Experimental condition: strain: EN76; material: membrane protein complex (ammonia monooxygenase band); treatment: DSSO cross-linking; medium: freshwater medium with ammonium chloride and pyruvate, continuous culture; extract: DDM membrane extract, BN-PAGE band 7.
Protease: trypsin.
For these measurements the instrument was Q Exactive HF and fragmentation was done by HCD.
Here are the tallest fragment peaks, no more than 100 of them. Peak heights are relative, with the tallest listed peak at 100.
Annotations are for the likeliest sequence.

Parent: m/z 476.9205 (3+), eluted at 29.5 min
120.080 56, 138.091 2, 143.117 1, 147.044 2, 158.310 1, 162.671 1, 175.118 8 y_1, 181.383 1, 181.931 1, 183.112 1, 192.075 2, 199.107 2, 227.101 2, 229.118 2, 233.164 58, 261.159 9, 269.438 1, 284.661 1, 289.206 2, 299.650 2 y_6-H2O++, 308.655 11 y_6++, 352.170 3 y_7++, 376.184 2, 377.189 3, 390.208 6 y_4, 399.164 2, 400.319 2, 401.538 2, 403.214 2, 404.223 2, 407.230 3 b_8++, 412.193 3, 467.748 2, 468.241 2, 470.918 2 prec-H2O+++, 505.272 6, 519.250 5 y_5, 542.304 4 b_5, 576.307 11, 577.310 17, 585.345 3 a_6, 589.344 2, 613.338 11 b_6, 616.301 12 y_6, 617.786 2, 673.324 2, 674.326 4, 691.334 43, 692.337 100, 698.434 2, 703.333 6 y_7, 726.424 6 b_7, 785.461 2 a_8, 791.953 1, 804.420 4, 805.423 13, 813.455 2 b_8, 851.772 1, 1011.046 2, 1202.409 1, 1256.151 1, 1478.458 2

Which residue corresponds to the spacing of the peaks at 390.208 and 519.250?
A gap of 129.042 fits glutamate (E), residue mass 129.043.

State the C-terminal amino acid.
That is arginine (R).

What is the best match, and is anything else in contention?
RNLGTAISPESAGR - confident, 99%

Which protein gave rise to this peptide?
CCA-adding enzyme (cca, A0A060HNR9), residues 239 to 252.

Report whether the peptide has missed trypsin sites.
Count: 1. Location: after R1.

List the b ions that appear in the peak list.
b5, b6, b7 and b8.